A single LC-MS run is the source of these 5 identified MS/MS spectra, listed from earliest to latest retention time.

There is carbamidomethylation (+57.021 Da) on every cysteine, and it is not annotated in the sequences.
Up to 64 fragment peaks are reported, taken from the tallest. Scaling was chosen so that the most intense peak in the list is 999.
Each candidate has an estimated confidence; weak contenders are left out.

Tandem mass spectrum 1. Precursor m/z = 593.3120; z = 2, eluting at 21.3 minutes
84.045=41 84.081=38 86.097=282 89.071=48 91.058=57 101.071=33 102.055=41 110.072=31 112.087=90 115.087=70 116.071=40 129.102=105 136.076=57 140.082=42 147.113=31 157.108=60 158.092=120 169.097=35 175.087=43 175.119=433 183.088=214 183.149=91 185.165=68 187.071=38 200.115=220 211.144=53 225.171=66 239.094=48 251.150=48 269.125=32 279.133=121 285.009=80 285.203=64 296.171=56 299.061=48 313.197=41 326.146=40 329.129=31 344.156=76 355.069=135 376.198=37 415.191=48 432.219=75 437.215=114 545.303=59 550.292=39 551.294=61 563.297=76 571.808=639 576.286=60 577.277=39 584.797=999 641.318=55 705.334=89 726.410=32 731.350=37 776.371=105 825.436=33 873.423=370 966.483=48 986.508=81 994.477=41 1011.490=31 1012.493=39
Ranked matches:
- (carb)-RIPACIAGER (confidence 99%)
Modified residues: carbamylation on the N-terminus
Formula: C48H84N18O15S
Intensity explained: 59%
Peaks accounted for:
84.045=41[E-H2O immonium] 84.081=38[unassigned] 86.097=282[L/I immonium] 89.071=48[unassigned] 91.058=57[unassigned] 101.071=33[unassigned] 102.055=41[E immonium] 110.072=31[unassigned] 112.087=90[R-NH3 immonium] 115.087=70[unassigned] 116.071=40[unassigned] 129.102=105[unassigned] 136.076=57[unassigned] 140.082=42[unassigned] 147.113=31[unassigned] 157.108=60[y1-H2O] 158.092=120[y1-NH3] 169.097=35[internal PA] 175.087=43[unassigned] 175.119=433[y1] 183.088=214[unassigned] 183.149=91[internal IP-CO] 185.165=68[unassigned] 187.071=38[internal GE] 200.115=220[b1] 211.144=53[internal IP] 225.171=66[unassigned] 239.094=48[unassigned] 251.150=48[unassigned] 269.125=32[unassigned] 279.133=121[unassigned] 285.009=80[unassigned] 285.203=64[a2] 296.171=56[b2-NH3] 299.061=48[unassigned] 313.197=41[b2] 326.146=40[unassigned] 329.129=31[internal PAC] 344.156=76[y3-NH3] 355.069=135[unassigned] 376.198=37[unassigned] 415.191=48[y4-NH3] 432.219=75[y4] 437.215=114[y8 2+] 545.303=59[y5] 550.292=39[unassigned] 551.294=61[unassigned] 563.297=76[unassigned] 571.808=639[unassigned] 576.286=60[unassigned] 577.277=39[unassigned] 584.797=999[p-NH3 2+] 641.318=55[b5] 705.334=89[y6] 726.410=32[unassigned] 731.350=37[unassigned] 776.371=105[y7] 825.436=33[b7] 873.423=370[y8] 966.483=48[unassigned] 986.508=81[y9] 994.477=41[b9-NH3] 1011.490=31[unassigned] 1012.493=39[unassigned]

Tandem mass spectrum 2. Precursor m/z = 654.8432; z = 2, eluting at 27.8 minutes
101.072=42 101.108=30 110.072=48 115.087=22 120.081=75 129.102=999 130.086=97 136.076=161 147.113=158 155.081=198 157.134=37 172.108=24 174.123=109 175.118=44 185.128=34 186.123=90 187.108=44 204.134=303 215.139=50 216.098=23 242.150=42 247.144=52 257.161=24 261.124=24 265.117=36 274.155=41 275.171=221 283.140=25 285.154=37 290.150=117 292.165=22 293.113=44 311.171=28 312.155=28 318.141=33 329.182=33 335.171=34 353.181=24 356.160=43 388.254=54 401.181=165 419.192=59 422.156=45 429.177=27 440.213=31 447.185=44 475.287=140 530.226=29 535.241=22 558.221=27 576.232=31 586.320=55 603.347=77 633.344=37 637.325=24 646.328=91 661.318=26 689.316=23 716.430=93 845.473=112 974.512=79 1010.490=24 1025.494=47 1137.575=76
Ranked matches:
- (carb)-KYEELQSLAGK (confidence 99%)
Modified residues: carbamylation on the N-terminus
Formula: C57H93N15O20
Intensity explained: 67%
Peaks accounted for:
101.072=42[Q immonium] 101.108=30[K immonium] 110.072=48[unassigned] 115.087=22[unassigned] 120.081=75[unassigned] 129.102=999[y1-H2O] 130.086=97[y1-NH3] 136.076=161[Y immonium] 147.113=158[y1] 155.081=198[unassigned] 157.134=37[unassigned] 172.108=24[b1] 174.123=109[unassigned] 175.118=44[unassigned] 185.128=34[unassigned] 186.123=90[y2-H2O] 187.108=44[y2-NH3] 204.134=303[y2] 215.139=50[unassigned] 216.098=23[unassigned] 242.150=42[internal LAG] 247.144=52[unassigned] 257.161=24[y3-H2O] 261.124=24[unassigned] 265.117=36[unassigned] 274.155=41[unassigned] 275.171=221[y3] 283.140=25[unassigned] 285.154=37[unassigned] 290.150=117[unassigned] 292.165=22[unassigned] 293.113=44[unassigned] 311.171=28[internal LQS-H2O] 312.155=28[unassigned] 318.141=33[b2-NH3] 329.182=33[internal LQS] 335.171=34[b2] 353.181=24[unassigned] 356.160=43[unassigned] 388.254=54[y4] 401.181=165[unassigned] 419.192=59[unassigned] 422.156=45[internal YEE] 429.177=27[unassigned] 440.213=31[unassigned] 447.185=44[b3-NH3] 475.287=140[y5] 530.226=29[unassigned] 535.241=22[internal YEEL] 558.221=27[unassigned] 576.232=31[b4-NH3] 586.320=55[y6-NH3] 603.347=77[y6] 633.344=37[unassigned] 637.325=24[unassigned] 646.328=91[p-NH3 2+] 661.318=26[unassigned] 689.316=23[b5-NH3] 716.430=93[y7] 845.473=112[y8] 974.512=79[y9] 1010.490=24[unassigned] 1025.494=47[unassigned] 1137.575=76[y10]

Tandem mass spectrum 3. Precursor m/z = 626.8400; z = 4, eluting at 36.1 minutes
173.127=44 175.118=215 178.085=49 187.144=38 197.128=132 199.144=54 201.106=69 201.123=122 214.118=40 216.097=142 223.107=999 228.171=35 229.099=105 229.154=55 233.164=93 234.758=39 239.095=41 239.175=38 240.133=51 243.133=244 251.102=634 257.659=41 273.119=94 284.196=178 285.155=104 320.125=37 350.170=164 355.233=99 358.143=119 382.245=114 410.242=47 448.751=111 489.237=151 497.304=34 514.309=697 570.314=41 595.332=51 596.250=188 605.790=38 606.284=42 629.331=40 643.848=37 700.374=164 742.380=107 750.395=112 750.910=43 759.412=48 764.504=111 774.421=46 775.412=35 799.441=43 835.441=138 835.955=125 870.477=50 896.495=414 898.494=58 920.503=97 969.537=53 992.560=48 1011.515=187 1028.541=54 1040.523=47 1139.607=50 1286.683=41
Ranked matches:
- SYVVTNGLGINVFKDPVADPNKR selected as M+1 (confidence 85%)
- SYVVTN(deam)GLGINVFKDPVADPNKR (confidence 5%)
A deamidated peptide is hard to tell from a heavier isotope of the unmodified one.
Modified residues: none
Formula: C112H179N31O34
Intensity explained: 66%
Peaks accounted for, assuming the first:
173.127=44[internal VT-CO] 175.118=215[y1] 178.085=49[unassigned] 187.144=38[unassigned] 197.128=132[internal PV] 199.144=54[internal VV] 201.106=69[unassigned] 201.123=122[internal VT] 214.118=40[internal NV] 216.097=142[internal TN] 223.107=999[a2] 228.171=35[unassigned] 229.099=105[unassigned] 229.154=55[unassigned] 233.164=93[unassigned] 234.758=39[unassigned] 239.095=41[unassigned] 239.175=38[unassigned] 240.133=51[unassigned] 243.133=244[unassigned] 251.102=634[b2] 257.659=41[y4 2+] 273.119=94[internal TNG] 284.196=178[internal LGI] 285.155=104[internal NGL] 320.125=37[unassigned] 350.170=164[b3] 355.233=99[unassigned] 358.143=119[unassigned] 382.245=114[unassigned] 410.242=47[unassigned] 448.751=111[y8 2+] 489.237=151[unassigned] 497.304=34[unassigned] 514.309=697[y4] 570.314=41[y10 2+] 595.332=51[unassigned] 596.250=188[unassigned] 605.790=38[unassigned] 606.284=42[unassigned] 629.331=40[y5] 643.848=37[y11 2+] 700.374=164[y6] 742.380=107[unassigned] 750.395=112[y13 2+] 750.910=43[unassigned] 759.412=48[unassigned] 764.504=111[unassigned] 774.421=46[unassigned] 775.412=35[unassigned] 799.441=43[y7] 835.441=138[y15 2+] 835.955=125[unassigned] 870.477=50[unassigned] 896.495=414[y8] 898.494=58[unassigned] 920.503=97[y17 2+] 969.537=53[unassigned] 992.560=48[unassigned] 1011.515=187[y9] 1028.541=54[unassigned] 1040.523=47[unassigned] 1139.607=50[y10] 1286.683=41[y11]

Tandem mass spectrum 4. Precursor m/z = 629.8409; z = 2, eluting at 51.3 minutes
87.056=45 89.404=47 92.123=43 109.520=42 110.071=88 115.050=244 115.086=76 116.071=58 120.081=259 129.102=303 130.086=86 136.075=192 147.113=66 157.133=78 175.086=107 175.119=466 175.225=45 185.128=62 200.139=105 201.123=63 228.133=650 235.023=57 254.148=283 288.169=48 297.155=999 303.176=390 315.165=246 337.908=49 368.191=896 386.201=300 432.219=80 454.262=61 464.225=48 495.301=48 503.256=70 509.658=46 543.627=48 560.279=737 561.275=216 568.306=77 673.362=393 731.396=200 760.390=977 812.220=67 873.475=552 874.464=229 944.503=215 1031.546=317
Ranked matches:
- (carb)-ALSALSLGAEQR (confidence 99%)
Modified residues: carbamylation on the N-terminus
Formula: C52H91N17O19
Intensity explained: 74%
Peaks accounted for:
87.056=45[a1] 89.404=47[unassigned] 92.123=43[unassigned] 109.520=42[unassigned] 110.071=88[unassigned] 115.050=244[b1] 115.086=76[unassigned] 116.071=58[unassigned] 120.081=259[unassigned] 129.102=303[unassigned] 130.086=86[unassigned] 136.075=192[unassigned] 147.113=66[unassigned] 157.133=78[internal AL-CO] 175.086=107[unassigned] 175.119=466[y1] 175.225=45[unassigned] 185.128=62[internal AL] 200.139=105[a2] 201.123=63[internal LS] 228.133=650[b2] 235.023=57[unassigned] 254.148=283[unassigned] 288.169=48[unassigned] 297.155=999[b3-H2O] 303.176=390[y2] 315.165=246[b3] 337.908=49[unassigned] 368.191=896[b4-H2O] 386.201=300[b4] 432.219=80[y3] 454.262=61[unassigned] 464.225=48[unassigned] 495.301=48[unassigned] 503.256=70[y4] 509.658=46[unassigned] 543.627=48[unassigned] 560.279=737[y5] 561.275=216[unassigned] 568.306=77[b6-H2O] 673.362=393[y6] 731.396=200[unassigned] 760.390=977[y7] 812.220=67[unassigned] 873.475=552[y8] 874.464=229[unassigned] 944.503=215[y9] 1031.546=317[y10]

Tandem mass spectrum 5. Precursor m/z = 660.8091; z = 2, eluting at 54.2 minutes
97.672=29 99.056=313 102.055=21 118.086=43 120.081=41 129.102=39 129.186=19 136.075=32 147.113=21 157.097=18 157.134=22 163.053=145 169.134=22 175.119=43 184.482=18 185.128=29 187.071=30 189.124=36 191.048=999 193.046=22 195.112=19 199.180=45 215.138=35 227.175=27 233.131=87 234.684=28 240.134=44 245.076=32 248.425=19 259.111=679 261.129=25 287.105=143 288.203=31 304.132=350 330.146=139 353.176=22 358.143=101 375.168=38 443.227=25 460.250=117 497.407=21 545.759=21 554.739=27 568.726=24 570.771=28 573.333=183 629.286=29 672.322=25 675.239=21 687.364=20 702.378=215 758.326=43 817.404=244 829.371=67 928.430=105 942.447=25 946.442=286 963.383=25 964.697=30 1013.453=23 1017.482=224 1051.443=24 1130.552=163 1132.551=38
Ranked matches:
- (carb)-M(ox)LAEDELRDAV (confidence 99%)
Modified residues: carbamylation on the N-terminus and oxidation on M1
Formula: C53H89N15O22S
Intensity explained: 53%
Peaks accounted for:
97.672=29[unassigned] 99.056=313[unassigned] 102.055=21[E immonium] 118.086=43[y1] 120.081=41[unassigned] 129.102=39[unassigned] 129.186=19[unassigned] 136.075=32[unassigned] 147.113=21[unassigned] 157.097=18[unassigned] 157.134=22[internal LA-CO] 163.053=145[a1] 169.134=22[unassigned] 175.119=43[unassigned] 184.482=18[unassigned] 185.128=29[internal LA] 187.071=30[internal DA] 189.124=36[y2] 191.048=999[b1] 193.046=22[unassigned] 195.112=19[unassigned] 199.180=45[unassigned] 215.138=35[unassigned] 227.175=27[unassigned] 233.131=87[unassigned] 234.684=28[unassigned] 240.134=44[b2-CH4SO] 245.076=32[internal ED] 248.425=19[unassigned] 259.111=679[unassigned] 261.129=25[unassigned] 287.105=143[unassigned] 288.203=31[unassigned] 304.132=350[b2] 330.146=139[unassigned] 353.176=22[unassigned] 358.143=101[unassigned] 375.168=38[b3] 443.227=25[y4-NH3] 460.250=117[y4] 497.407=21[unassigned] 545.759=21[unassigned] 554.739=27[unassigned] 568.726=24[unassigned] 570.771=28[unassigned] 573.333=183[y5] 629.286=29[unassigned] 672.322=25[unassigned] 675.239=21[unassigned] 687.364=20[unassigned] 702.378=215[y6] 758.326=43[unassigned] 817.404=244[y7] 829.371=67[unassigned] 928.430=105[y8-H2O] 942.447=25[unassigned] 946.442=286[y8] 963.383=25[unassigned] 964.697=30[unassigned] 1013.453=23[unassigned] 1017.482=224[unassigned] 1051.443=24[unassigned] 1130.552=163[y10] 1132.551=38[unassigned]

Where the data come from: Organism of origin: Homo sapiens. For these spectra the fragmentation method was HCD.